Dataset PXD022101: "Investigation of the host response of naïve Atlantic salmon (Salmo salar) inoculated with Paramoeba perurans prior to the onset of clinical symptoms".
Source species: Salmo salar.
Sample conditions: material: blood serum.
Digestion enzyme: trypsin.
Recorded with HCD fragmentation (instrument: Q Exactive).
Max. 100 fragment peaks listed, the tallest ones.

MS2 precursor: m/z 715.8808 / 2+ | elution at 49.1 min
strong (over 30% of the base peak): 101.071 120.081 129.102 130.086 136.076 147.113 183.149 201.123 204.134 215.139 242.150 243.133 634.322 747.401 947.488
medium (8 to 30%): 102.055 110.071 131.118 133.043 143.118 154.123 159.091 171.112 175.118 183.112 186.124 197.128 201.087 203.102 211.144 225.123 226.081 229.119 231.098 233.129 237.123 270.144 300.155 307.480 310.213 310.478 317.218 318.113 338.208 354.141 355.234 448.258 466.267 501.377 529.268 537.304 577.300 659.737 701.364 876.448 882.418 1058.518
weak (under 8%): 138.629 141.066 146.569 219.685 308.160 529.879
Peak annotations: 147.113 = y1, 204.134 = y2, 317.218 = y3, 448.258 = y4, 577.300 = y5, 634.322 = y6, 747.401 = y7, 876.448 = y8, 947.488 = y9, 243.133 = b2, 129.102 = y1-H2O, 130.086 = y1-NH3, 186.124 = y2-H2O, 1058.518 = y10-NH3, 529.268 = y10-H2O^2+, 225.123 = b2-H2O, 338.208 = b3-H2O, 466.267 = b4-H2O, 537.304 = b5-H2O, 102.055 = a1, 215.139 = a2, 143.118 = LG-CO internal, 171.112 = LG internal, 201.087 = AE internal, 242.150 = LQ internal, 300.155 = ELG internal, 318.113 = GEM internal, 355.234 = LLQ internal, 101.071 = imm Q
Candidate: ELLQAELGEMLGK, 99%
Mods: none | Monoisotopic mass: 1429.7487 Da | Explained intensity: 63% | Cleavages seen: 10 of 12 | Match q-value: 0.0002 | Order not shown by the fragments: E1-L2, L3-Q4